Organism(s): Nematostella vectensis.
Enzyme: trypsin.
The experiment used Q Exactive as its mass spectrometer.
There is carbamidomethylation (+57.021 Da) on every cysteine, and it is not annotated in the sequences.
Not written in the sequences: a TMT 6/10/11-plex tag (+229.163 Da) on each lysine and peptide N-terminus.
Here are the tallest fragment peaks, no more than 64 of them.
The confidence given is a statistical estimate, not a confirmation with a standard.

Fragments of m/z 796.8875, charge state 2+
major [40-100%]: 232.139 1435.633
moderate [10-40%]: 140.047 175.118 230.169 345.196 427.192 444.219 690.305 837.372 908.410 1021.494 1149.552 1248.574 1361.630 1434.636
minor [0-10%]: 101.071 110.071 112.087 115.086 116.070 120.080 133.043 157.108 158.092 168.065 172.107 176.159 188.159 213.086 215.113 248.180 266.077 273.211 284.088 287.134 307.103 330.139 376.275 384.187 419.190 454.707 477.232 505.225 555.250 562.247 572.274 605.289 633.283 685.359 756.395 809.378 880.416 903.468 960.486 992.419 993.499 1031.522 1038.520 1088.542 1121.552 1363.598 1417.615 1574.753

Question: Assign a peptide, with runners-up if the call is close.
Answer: DCGAGFALQPDGR, confident, 99%

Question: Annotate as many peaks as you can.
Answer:
y2: 232.139
b7: 908.410
cleaved tag: 230.169
y12: 1248.574
b9: 1149.552
b6: 837.372
b1: 345.196
b8: 1021.494
y4: 444.219
b11: 1361.630
y4-NH3: 427.192
b5: 690.305
y1: 175.118
b4: 633.283
a6: 809.378
y9: 960.486
y11: 1088.542
y1-NH3: 158.092
immonium F: 120.080
b2: 505.225
a2: 477.232
b3: 562.247
immonium R-NH3: 112.087
a4: 605.289
a9: 1121.552
y2-NH3: 215.113
immonium Q: 101.071
internal PD: 213.086
y7: 756.395
a8: 993.499
y6: 685.359
y5: 572.274
y3-NH3: 330.139
a7: 880.416
y10: 1031.522
y5-NH3: 555.250
y8: 903.468
immonium C(cam): 133.043
y1-H2O: 157.108